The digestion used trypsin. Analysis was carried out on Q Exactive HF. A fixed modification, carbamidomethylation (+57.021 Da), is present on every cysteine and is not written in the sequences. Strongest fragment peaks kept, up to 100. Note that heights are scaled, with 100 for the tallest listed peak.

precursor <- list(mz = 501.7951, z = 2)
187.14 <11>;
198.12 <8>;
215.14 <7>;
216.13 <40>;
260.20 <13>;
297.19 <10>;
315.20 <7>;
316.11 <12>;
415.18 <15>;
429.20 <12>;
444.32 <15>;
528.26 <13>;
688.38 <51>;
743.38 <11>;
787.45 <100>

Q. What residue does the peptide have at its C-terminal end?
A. That is lysine (K).

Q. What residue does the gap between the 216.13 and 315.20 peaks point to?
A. The residue mass of valine (V) is 99.07, which matches the gap of 99.07.

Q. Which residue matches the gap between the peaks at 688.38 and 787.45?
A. The step is 99.07; valine (V) has residue mass 99.07 and matches it.

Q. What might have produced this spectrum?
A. SKVEDALIK (prob. 99%)

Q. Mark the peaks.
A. y7 (787.45); y6 (688.38); b2 (216.13); y4 (444.32); VEDA internal (415.18); y2 (260.20); EDAL internal (429.20); EDA internal (316.11); b7 (743.38); b3-H2O (297.19); b2-H2O (198.12); b3 (315.20)

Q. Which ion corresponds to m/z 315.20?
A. m/z 315.20 is assigned as b3, that is, the first 3 residues (SKV), charge 1+.

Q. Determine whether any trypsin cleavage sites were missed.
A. The sequence shows 1: after K2.

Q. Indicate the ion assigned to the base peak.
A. m/z 787.45 corresponds to y7, i.e. the last 7 residues (VEDALIK), charge 1+.